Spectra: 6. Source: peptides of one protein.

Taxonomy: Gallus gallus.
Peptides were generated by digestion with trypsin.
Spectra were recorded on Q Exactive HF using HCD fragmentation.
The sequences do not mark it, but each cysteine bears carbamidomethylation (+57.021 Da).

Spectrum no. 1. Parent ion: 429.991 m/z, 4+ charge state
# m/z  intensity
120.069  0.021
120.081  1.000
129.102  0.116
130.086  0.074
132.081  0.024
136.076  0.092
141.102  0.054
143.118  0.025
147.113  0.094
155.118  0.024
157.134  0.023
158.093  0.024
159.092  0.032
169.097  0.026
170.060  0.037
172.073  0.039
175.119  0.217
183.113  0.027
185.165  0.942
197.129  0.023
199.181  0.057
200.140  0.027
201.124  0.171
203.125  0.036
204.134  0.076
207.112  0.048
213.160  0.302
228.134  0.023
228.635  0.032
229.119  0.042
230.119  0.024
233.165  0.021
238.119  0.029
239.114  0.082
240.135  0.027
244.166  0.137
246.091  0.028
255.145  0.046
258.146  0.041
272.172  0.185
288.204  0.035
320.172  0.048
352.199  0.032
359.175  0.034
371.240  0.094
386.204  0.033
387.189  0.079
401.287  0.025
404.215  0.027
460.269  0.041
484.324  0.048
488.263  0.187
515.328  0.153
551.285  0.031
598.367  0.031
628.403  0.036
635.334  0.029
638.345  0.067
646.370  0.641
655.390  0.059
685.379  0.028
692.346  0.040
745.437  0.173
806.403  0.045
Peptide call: THLPVHLLPASFQEK
Confidence in the match: 99%
Also possible: nothing close
Interpreted peaks: 120.08 -> imm F, 129.10 -> y1-H2O+, 130.09 -> y1-NH3+, 147.11 -> y1+, 239.11 -> b2+, 258.15 -> y2-H2O+, 352.20 -> b3+, 386.20 -> y3-H2O+, 387.19 -> y3-NH3+, 404.22 -> y3+, 551.29 -> y4+, 685.38 -> b6+, 806.40 -> y7+
Probably co-isolated: RYPAFGNLVPR (3+, m/z 430.58): 175.12 -> y1+, 272.17 -> y2+, 320.17 -> b2+, 371.24 -> y3+, 484.32 -> y4+, 488.26 -> b4+, 598.37 -> y5+, 635.33 -> b5+, 655.39 -> y6+

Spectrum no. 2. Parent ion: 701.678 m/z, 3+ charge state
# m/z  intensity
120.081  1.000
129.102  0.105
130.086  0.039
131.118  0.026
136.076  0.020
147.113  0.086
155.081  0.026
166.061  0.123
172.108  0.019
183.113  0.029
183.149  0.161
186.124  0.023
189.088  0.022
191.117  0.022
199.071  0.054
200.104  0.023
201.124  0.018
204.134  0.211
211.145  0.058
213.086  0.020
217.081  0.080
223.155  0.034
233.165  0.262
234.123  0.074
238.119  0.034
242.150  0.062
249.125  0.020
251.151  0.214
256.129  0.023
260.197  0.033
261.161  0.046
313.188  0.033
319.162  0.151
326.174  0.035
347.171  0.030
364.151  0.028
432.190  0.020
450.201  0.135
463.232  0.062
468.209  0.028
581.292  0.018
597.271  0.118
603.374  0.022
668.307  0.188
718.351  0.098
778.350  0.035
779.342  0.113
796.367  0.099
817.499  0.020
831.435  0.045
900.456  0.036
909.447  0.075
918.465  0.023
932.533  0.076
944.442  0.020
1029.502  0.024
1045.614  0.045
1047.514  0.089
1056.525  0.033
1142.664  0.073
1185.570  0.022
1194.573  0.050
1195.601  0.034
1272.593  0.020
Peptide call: IHPDPGTLSEFLQAFMDGK
Confidence in the match: 99%
Also possible: nothing close
Interpreted peaks: 120.08 -> imm F, 129.10 -> y1-H2O+, 130.09 -> y1-NH3+, 147.11 -> y1+, 155.08 -> internal PG, 172.11 -> internal QA-CO, 183.11 -> internal LS-H2O, 186.12 -> y2-H2O+, 189.09 -> internal SE-CO, 199.07 -> internal SE-H2O, 200.10 -> internal QA, 201.12 -> internal LS, 204.13 -> y2+, 213.09 -> internal PD, 217.08 -> internal SE, 223.16 -> a2+, 238.12 -> internal PGT-H2O, 242.15 -> internal LQ, 251.15 -> b2+, 256.13 -> internal PGT, 313.19 -> internal LQA, 319.16 -> y3+, 347.17 -> internal QAF, 364.15 -> internal SEF, 432.19 -> y4-H2O+, 450.20 -> y4+, 463.23 -> b4+, 468.21 -> internal PDPGT, 581.29 -> internal PDPGTL, 597.27 -> y5+, 668.31 -> y6+, 718.35 -> b7+, 778.35 -> y7-H2O+, 779.34 -> y7-NH3+, 796.37 -> y7+, 831.44 -> b8+, 900.46 -> b9-H2O+, 909.45 -> y8+, 918.47 -> b9+, 1029.50 -> b10-H2O+, 1047.51 -> b10+, 1056.53 -> y9+, 1185.57 -> y10+, 1194.57 -> b11+, 1272.59 -> y11+
Probably co-isolated: FIPLDTLETLLK (2+, m/z 701.91): 260.20 -> y2+, 261.16 -> b2+, 603.37 -> y5+, 817.50 -> y7+, 932.53 -> y8+, 1045.61 -> y9+, 1142.66 -> y10+

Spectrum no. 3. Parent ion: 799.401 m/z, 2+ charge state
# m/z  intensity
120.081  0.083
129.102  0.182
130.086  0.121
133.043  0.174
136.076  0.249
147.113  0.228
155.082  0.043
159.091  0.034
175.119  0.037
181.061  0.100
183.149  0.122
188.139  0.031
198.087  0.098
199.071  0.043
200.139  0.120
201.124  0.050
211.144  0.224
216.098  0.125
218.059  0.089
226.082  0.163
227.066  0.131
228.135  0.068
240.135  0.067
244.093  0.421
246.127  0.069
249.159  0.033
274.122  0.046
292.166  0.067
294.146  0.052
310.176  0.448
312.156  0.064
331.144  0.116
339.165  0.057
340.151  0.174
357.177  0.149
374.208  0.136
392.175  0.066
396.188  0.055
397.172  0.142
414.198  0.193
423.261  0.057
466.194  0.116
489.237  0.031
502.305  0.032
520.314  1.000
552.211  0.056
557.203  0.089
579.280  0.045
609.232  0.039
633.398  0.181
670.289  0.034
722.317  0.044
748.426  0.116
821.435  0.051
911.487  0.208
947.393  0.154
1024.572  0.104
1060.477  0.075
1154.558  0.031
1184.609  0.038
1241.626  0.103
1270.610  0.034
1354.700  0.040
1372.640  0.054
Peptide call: QDLGCLYDIPLYK
Confidence in the match: 99%
Also possible: nothing close
Interpreted peaks: 129.10 -> y1-H2O+, 130.09 -> y1-NH3+, 133.04 -> imm C(cam), 136.08 -> imm Y, 147.11 -> y1+, 183.15 -> internal IP-CO, 211.14 -> internal IP, 216.10 -> a2+, 218.06 -> internal GC, 226.08 -> b2-H2O+, 227.07 -> b2-NH3+, 244.09 -> b2+, 246.13 -> internal CL-CO, 274.12 -> internal CL, 292.17 -> y2-H2O+, 310.18 -> y2+, 331.14 -> internal LGC, 339.17 -> b3-H2O+, 340.15 -> b3-NH3+, 357.18 -> b3+, 374.21 -> internal PLY, 396.19 -> b4-H2O+, 397.17 -> b4-NH3+, 414.20 -> b4+, 423.26 -> y3+, 489.24 -> internal YDIP, 502.31 -> y4-H2O+, 520.31 -> y4+, 552.21 -> internal CLYD, 557.20 -> b5-NH3+, 633.40 -> y5+, 670.29 -> b6-NH3+, 748.43 -> y6+, 911.49 -> y7+, 947.39 -> b8-H2O+, 1024.57 -> y8+, 1060.48 -> b9-H2O+, 1184.61 -> y9+, 1241.63 -> y10+, 1270.61 -> b11-H2O+, 1354.70 -> y11+

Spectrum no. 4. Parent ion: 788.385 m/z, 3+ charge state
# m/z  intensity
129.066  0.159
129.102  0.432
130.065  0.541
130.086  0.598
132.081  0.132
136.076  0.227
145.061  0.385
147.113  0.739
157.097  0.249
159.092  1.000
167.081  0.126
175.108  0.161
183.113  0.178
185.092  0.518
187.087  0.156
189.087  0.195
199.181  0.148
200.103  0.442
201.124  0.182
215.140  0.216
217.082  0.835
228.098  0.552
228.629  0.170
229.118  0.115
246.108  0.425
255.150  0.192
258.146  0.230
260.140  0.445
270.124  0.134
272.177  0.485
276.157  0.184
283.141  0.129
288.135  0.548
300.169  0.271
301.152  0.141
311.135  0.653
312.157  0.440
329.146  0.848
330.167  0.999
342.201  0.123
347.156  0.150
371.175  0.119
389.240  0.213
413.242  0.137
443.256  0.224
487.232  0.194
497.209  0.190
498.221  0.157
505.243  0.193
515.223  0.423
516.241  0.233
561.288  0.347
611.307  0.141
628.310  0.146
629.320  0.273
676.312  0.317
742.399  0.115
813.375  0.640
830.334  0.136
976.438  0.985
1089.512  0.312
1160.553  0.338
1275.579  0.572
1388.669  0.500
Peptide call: SGTTWLSEILDAIYHDGDLEK
Confidence in the match: 99%
Also possible: nothing close
Interpreted peaks: 129.10 -> y1-H2O+, 130.09 -> y1-NH3+, 136.08 -> imm Y, 145.06 -> b2+, 147.11 -> y1+, 159.09 -> imm W, 183.11 -> internal LS-H2O, 189.09 -> internal SE-CO, 201.12 -> internal LS, 217.08 -> internal SE, 228.10 -> b3-H2O+, 229.12 -> internal LD, 246.11 -> b3+, 258.15 -> y2-H2O+, 260.14 -> internal TW-CO, 270.12 -> internal TW-H2O, 272.18 -> internal WL-CO, 276.16 -> y2+, 288.14 -> internal TW, 300.17 -> internal WL, 312.16 -> internal LSE-H2O, 329.15 -> b4-H2O+, 330.17 -> internal LSE, 342.20 -> internal ILD, 347.16 -> b4+, 389.24 -> y3+, 413.24 -> internal ILDA, 515.22 -> b5-H2O+, 561.29 -> y5+, 628.31 -> b6-H2O+, 676.31 -> y6+, 813.38 -> y7+, 976.44 -> y8+, 1089.51 -> y9+, 1160.55 -> y10+, 1275.58 -> y11+, 1388.67 -> y12+

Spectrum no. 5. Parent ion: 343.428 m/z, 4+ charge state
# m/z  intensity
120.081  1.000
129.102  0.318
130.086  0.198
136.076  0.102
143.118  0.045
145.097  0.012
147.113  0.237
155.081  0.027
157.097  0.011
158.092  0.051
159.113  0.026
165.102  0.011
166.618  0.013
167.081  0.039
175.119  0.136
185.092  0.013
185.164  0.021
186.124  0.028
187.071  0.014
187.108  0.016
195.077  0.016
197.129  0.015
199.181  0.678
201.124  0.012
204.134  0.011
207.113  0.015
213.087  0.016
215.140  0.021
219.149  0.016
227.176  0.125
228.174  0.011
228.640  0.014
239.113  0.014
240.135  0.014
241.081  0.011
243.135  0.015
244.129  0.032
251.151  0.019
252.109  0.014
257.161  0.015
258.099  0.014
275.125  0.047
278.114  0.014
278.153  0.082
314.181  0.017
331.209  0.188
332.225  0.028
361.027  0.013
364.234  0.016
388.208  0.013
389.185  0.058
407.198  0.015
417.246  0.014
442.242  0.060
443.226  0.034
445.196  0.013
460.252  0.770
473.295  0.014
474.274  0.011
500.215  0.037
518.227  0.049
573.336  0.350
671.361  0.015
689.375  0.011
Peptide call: ILHHTSFQEMK
Confidence in the match: 99%
Also possible: nothing close
Interpreted peaks: 120.08 -> imm F, 129.10 -> y1-H2O+, 130.09 -> y1-NH3+, 147.11 -> y1+, 199.18 -> a2+, 227.18 -> b2+, 239.11 -> internal HT, 251.15 -> b4++, 275.13 -> internal HH, 278.15 -> y2+, 364.23 -> b3+, 388.21 -> internal LHH, 389.19 -> y3-H2O+, 407.20 -> y3+, 518.23 -> y4-NH3+, 671.36 -> b6-H2O+, 689.38 -> b6+

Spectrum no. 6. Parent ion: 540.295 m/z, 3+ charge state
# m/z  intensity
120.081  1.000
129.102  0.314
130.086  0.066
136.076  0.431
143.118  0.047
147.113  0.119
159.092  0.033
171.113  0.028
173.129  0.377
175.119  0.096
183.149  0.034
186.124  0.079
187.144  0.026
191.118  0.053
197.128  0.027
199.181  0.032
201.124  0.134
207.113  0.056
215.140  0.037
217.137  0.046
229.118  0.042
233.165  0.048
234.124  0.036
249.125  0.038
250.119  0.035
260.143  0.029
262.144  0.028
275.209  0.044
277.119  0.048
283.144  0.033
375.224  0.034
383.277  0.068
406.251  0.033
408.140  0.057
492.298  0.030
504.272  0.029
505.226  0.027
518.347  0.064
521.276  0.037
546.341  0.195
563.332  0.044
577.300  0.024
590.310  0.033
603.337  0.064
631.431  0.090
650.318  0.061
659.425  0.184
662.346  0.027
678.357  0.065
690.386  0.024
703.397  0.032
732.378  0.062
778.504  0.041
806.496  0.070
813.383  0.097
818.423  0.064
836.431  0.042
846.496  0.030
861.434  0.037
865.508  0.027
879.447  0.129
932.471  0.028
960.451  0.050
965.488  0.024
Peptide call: RLLYLFYEDMKK
Confidence in the match: 99%
Also possible: nothing close
Interpreted peaks: 120.08 -> imm F, 129.10 -> y1-H2O+, 130.09 -> y1-NH3+, 136.08 -> imm Y, 147.11 -> y1+, 260.14 -> internal MK, 275.21 -> y2+, 383.28 -> b3+, 406.25 -> y3+, 408.14 -> internal YED, 518.35 -> a4+, 521.28 -> y4+, 546.34 -> b4+, 631.43 -> a5+, 650.32 -> y5+, 659.43 -> b5+, 778.50 -> a6+, 806.50 -> b6+, 813.38 -> y6+, 960.45 -> y7+

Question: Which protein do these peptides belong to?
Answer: Sulfotransferase (SULT1E1, F1NMA2).

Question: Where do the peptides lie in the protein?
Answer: QDLGCLYDIPLYK (9-21), SGTTWLSEILDAIYHDGDLEK (48-68), THLPVHLLPASFQEK (106-120), IHPDPGTLSEFLQAFMDGK (147-165), RLLYLFYEDMKK (186-197), ILHHTSFQEMK (222-232).

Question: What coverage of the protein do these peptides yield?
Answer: Residues covered: 91; residues in the protein: 294; coverage: 31%.